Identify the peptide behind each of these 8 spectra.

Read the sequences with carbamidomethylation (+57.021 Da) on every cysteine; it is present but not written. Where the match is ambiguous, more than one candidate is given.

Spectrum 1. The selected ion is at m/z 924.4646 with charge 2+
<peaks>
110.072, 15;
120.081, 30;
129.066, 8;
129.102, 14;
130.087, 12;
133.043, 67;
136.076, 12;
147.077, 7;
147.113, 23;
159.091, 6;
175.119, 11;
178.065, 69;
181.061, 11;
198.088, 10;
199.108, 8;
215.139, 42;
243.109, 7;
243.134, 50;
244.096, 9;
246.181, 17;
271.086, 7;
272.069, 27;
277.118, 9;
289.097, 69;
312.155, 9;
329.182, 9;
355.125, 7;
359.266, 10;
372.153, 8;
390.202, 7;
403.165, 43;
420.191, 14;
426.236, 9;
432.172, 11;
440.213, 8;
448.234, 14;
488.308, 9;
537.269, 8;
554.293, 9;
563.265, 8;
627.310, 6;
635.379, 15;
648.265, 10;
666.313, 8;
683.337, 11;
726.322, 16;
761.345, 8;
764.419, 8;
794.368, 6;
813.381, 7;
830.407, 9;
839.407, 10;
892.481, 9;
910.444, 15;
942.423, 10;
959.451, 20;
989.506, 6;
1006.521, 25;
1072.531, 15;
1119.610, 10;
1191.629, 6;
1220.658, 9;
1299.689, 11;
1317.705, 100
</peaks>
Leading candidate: LECQPTLNQEFEIVK (confidence 0.99)
Backbone bonds with an ion: 13 of 14
Identified fragments: [(120.08, "immonium F"), (129.10, "y1-H2O"), (130.09, "y1-NH3"), (133.04, "immonium C(cam)"), (147.11, "y1"), (199.11, "PT internal"), (215.14, "a2"), (243.11, "NQ internal"), (243.13, "b2"), (246.18, "y2"), (277.12, "EF internal"), (289.10, "CQ internal"), (329.18, "TLN internal"), (359.27, "y3"), (372.15, "NQE internal"), (390.20, "FEI internal"), (403.17, "b3"), (426.24, "PTLN internal"), (488.31, "y4"), (554.29, "PTLNQ internal"), (635.38, "y5"), (683.34, "PTLNQE internal"), (764.42, "y6"), (892.48, "y7"), (1006.52, "y8"), (1119.61, "y9"), (1220.66, "y10"), (1299.69, "y11-H2O"), (1317.71, "y11")]

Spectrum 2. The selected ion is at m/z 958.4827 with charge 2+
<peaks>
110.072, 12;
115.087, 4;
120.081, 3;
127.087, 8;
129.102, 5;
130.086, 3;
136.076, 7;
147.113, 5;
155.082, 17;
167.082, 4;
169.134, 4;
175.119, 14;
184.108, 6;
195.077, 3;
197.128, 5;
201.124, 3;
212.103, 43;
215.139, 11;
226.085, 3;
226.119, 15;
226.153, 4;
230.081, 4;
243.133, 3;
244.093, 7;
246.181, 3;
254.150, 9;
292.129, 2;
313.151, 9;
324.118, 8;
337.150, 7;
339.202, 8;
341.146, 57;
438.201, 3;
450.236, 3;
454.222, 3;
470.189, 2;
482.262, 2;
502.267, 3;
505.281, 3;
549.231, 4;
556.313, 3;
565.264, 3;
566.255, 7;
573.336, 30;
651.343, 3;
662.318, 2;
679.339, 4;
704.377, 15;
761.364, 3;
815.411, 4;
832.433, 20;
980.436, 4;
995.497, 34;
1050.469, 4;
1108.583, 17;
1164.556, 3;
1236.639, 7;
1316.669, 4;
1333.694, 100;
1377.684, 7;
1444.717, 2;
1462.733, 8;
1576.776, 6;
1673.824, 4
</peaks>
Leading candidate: ELPNEPQLYQMPTSIR (confidence 0.99)
Backbone bonds with an ion: 11 of 15
Identified fragments: [(136.08, "immonium Y"), (175.12, "y1"), (184.11, "PN-CO internal"), (201.12, "SI internal"), (212.10, "PN internal"), (215.14, "a2"), (226.12, "PQ internal"), (243.13, "b2"), (244.09, "NE internal"), (292.13, "YQ internal"), (339.20, "PQL internal"), (341.15, "PNE internal"), (438.20, "PNEP internal"), (454.22, "b4"), (502.27, "PQLY internal"), (556.31, "y5-NH3"), (565.26, "b5-H2O"), (566.26, "PNEPQ internal"), (573.34, "y5"), (662.32, "b6-H2O"), (679.34, "PNEPQL internal"), (704.38, "y6"), (761.36, "PQLYQM internal"), (815.41, "y7-NH3"), (832.43, "y7"), (995.50, "y8"), (1108.58, "y9"), (1236.64, "y10"), (1316.67, "y11-NH3"), (1333.69, "y11"), (1444.72, "y12-H2O"), (1462.73, "y12"), (1576.78, "y13"), (1673.82, "y14")]

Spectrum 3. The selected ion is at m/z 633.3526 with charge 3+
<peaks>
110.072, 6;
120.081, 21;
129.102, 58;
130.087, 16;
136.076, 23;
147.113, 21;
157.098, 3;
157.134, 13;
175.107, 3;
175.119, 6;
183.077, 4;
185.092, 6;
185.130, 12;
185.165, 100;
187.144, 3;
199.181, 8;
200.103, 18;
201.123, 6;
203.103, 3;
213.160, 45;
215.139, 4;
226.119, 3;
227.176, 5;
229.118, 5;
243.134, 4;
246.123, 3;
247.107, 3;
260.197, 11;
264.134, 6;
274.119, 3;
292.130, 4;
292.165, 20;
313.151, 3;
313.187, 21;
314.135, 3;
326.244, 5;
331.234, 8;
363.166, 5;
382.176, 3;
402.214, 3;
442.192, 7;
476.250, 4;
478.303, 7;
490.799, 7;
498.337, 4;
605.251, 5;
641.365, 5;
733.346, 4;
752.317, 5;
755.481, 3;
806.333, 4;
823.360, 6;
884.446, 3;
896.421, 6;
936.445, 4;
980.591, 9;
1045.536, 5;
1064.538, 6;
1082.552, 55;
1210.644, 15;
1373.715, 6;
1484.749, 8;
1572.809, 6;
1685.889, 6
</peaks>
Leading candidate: VILAQYKPTNEYFAIK (confidence 0.99)
Backbone bonds with an ion: 11 of 15
Identified fragments: [(120.08, "immonium F"), (129.10, "y1-H2O"), (130.09, "y1-NH3"), (136.08, "immonium Y"), (147.11, "y1"), (157.13, "LA-CO internal"), (185.13, "LA internal"), (185.17, "a2"), (199.18, "IL-CO internal"), (200.10, "AQ internal"), (213.16, "b2"), (227.18, "IL internal"), (260.20, "y2"), (264.13, "QY-CO internal"), (292.13, "QY internal"), (292.17, "YK internal"), (313.15, "PTN internal"), (313.19, "LAQ internal"), (326.24, "b3"), (331.23, "y3"), (363.17, "AQY internal"), (382.18, "YFA internal"), (442.19, "PTNE internal"), (476.25, "LAQY internal"), (478.30, "y4"), (641.37, "y5"), (884.45, "y7"), (1064.54, "y9-H2O"), (1082.55, "y9"), (1210.64, "y10"), (1373.72, "y11"), (1484.75, "y12-NH3"), (1572.81, "y13"), (1685.89, "y14")]

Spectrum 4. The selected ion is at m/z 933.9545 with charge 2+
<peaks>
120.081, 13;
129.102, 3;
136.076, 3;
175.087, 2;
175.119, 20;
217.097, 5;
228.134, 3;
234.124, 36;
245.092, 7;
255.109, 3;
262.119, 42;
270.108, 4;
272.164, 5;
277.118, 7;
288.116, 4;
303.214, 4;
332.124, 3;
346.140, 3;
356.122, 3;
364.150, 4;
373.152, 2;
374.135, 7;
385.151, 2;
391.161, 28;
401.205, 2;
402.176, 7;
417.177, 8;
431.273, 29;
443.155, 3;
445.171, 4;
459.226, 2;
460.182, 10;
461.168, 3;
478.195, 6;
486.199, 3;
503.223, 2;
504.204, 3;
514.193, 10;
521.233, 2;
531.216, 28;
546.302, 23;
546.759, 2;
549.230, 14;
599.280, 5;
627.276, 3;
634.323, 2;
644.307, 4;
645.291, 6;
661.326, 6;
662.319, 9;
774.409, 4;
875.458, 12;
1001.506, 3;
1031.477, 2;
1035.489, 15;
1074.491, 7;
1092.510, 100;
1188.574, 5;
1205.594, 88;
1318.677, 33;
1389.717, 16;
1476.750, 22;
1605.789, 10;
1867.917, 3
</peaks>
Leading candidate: NFESAILGCTLDDQKR (confidence 0.99)
Backbone bonds with an ion: 14 of 15
Identified fragments: [(120.08, "immonium F"), (175.12, "y1"), (234.12, "a2"), (245.09, "b2-NH3"), (262.12, "b2"), (277.12, "FE internal"), (303.21, "y2"), (346.14, "FES-H2O internal"), (364.15, "FES internal"), (373.15, "b3-H2O"), (374.14, "b3-NH3"), (391.16, "b3"), (401.21, "ESAI internal"), (431.27, "y3"), (460.18, "b4-H2O"), (461.17, "b4-NH3"), (478.20, "b4"), (521.23, "a5"), (531.22, "b5-H2O"), (546.30, "y4"), (546.76, "y9²⁺"), (549.23, "b5"), (634.32, "a6"), (644.31, "b6-H2O"), (645.29, "b6-NH3"), (661.33, "y5"), (662.32, "b6"), (774.41, "y6"), (875.46, "y7"), (1035.49, "y8"), (1074.49, "y9-H2O"), (1092.51, "y9"), (1188.57, "b11-H2O"), (1205.59, "y10"), (1318.68, "y11"), (1389.72, "y12"), (1476.75, "y13"), (1605.79, "y14")]

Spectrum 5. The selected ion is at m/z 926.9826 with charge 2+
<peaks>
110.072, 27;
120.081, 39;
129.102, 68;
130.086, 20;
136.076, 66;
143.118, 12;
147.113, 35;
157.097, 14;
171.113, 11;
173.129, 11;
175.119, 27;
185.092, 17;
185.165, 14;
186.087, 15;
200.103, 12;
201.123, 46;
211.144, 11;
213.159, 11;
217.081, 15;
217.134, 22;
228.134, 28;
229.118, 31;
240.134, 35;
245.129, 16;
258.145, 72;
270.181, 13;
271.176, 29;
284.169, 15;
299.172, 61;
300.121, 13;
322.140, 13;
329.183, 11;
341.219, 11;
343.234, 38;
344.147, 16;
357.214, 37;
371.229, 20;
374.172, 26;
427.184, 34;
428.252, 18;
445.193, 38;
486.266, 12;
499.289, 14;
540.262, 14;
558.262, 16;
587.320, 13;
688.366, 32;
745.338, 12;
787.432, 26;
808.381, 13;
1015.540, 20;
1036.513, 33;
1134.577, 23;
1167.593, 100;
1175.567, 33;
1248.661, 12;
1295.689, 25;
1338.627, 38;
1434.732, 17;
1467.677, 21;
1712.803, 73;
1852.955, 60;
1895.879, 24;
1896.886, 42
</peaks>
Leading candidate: DLDTLKPLEEFEYLK (confidence 0.90)
Backbone bonds with an ion: 6 of 14
Identified fragments: [(120.08, "immonium F"), (129.10, "y1-H2O"), (130.09, "y1-NH3"), (136.08, "immonium Y"), (147.11, "y1"), (201.12, "a2"), (229.12, "b2"), (343.23, "TLK internal"), (344.15, "b3"), (427.18, "b4-H2O"), (445.19, "b4"), (540.26, "b5-H2O"), (745.34, "PLEEFE internal"), (1167.59, "y9"), (1295.69, "y10"), (1852.96, "prec")]

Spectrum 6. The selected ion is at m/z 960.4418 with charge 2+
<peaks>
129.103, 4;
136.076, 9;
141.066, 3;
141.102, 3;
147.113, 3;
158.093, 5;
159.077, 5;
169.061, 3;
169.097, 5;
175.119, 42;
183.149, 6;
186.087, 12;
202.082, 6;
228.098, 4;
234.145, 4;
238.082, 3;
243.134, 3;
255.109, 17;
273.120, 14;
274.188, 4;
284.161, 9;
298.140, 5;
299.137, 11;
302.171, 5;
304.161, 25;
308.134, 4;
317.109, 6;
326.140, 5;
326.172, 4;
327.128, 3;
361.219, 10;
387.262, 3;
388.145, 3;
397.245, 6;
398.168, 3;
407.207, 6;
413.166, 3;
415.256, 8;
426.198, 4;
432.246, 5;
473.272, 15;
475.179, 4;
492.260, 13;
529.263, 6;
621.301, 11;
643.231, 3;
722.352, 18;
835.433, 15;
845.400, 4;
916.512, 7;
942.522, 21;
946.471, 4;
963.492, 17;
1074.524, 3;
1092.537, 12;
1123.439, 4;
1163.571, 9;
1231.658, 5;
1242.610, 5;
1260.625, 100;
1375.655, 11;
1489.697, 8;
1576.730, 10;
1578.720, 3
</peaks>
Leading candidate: ANSASNDPAEQLTEMSVR (confidence 0.99)
Backbone bonds with an ion: 16 of 17
Identified fragments: [(141.07, "SA-H2O internal"), (141.10, "PA-CO internal"), (158.09, "a2"), (159.08, "SA internal"), (169.06, "b2-NH3"), (169.10, "PA internal"), (175.12, "y1"), (186.09, "b2"), (202.08, "NS internal"), (255.11, "b3-H2O"), (273.12, "b3"), (274.19, "y2"), (298.14, "PAE internal"), (317.11, "SND internal"), (327.13, "b4-NH3"), (361.22, "y3"), (388.15, "ASND internal"), (398.17, "NDPA internal"), (413.17, "DPAE internal"), (426.20, "PAEQ internal"), (492.26, "y4"), (621.30, "y5"), (643.23, "b7-NH3"), (722.35, "y6"), (835.43, "y7"), (946.47, "y8-NH3"), (963.49, "y8"), (1074.52, "y9-H2O"), (1092.54, "y9"), (1163.57, "y10"), (1242.61, "y11-H2O"), (1260.63, "y11"), (1375.66, "y12"), (1489.70, "y13"), (1576.73, "y14")]

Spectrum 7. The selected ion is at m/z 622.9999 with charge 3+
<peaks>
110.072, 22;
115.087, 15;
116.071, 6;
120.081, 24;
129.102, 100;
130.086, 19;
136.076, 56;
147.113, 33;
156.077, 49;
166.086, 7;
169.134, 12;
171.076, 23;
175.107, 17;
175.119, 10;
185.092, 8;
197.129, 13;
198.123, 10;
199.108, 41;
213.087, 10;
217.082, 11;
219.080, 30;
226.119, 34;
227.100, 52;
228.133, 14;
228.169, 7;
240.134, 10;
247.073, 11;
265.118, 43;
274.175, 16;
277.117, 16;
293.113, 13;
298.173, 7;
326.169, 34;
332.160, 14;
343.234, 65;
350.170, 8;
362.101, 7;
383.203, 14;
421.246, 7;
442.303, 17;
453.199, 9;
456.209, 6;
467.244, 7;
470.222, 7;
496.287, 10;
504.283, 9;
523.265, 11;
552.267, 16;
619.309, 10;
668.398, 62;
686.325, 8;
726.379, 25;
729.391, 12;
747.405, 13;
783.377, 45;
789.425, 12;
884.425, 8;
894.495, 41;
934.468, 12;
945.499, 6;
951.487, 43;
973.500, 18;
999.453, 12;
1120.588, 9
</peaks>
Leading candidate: KFEVKDPEPEPEVPVK (confidence 0.90)
Backbone bonds with an ion: 7 of 15
Identified fragments: [(120.08, "immonium F"), (129.10, "y1-H2O"), (130.09, "y1-NH3"), (147.11, "y1"), (228.17, "y2-H2O"), (326.17, "PEV internal"), (343.23, "y3"), (442.30, "y4"), (453.20, "PEPE internal"), (470.22, "KDPE internal"), (504.28, "b4"), (552.27, "PEPEV internal"), (668.40, "y6"), (729.39, "b6-H2O"), (747.41, "b6"), (894.50, "y8"), (945.50, "a8"), (973.50, "b8"), (1120.59, "y10")]

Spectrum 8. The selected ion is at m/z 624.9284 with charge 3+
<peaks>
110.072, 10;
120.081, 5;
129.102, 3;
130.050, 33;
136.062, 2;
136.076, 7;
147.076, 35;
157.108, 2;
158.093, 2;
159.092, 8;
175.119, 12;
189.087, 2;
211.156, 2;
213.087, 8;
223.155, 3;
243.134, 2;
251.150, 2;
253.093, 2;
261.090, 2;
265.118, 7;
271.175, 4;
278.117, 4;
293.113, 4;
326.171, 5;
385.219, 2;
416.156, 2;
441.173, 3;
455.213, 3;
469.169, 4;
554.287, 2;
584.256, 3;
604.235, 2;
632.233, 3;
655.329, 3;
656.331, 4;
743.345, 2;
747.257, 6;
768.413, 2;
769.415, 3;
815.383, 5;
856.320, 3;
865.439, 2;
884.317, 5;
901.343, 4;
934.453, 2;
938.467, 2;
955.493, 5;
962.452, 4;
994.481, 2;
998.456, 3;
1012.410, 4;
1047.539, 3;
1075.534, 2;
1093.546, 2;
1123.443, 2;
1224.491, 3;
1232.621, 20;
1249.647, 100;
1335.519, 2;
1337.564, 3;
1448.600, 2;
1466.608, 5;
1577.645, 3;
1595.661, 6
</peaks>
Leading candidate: DTDHYDHKPDLEEMQ (confidence 0.99)
Backbone bonds with an ion: 10 of 14
Identified fragments: [(110.07, "immonium H"), (130.05, "y1-NH3"), (136.08, "immonium Y"), (147.08, "y1"), (189.09, "a2"), (261.09, "y2-NH3"), (278.12, "y2"), (326.17, "PDL internal"), (416.16, "DHY internal"), (441.17, "a4"), (455.21, "PDLE internal"), (469.17, "b4"), (584.26, "PDLEE internal"), (604.24, "b10-NH3²⁺"), (632.23, "b5"), (747.26, "b6"), (856.32, "a7"), (884.32, "b7"), (1012.41, "b8"), (1224.49, "b10"), (1337.56, "b11"), (1448.60, "b12-H2O"), (1466.61, "b12"), (1577.65, "b13-H2O"), (1595.66, "b13")]

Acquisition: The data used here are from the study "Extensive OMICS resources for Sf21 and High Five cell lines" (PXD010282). Species in the dataset: Spodoptera frugiperda and Trichoplusia ni. Proteins were subjected to digestion with trypsin. Note that fragments of known charge are reported as if singly charged.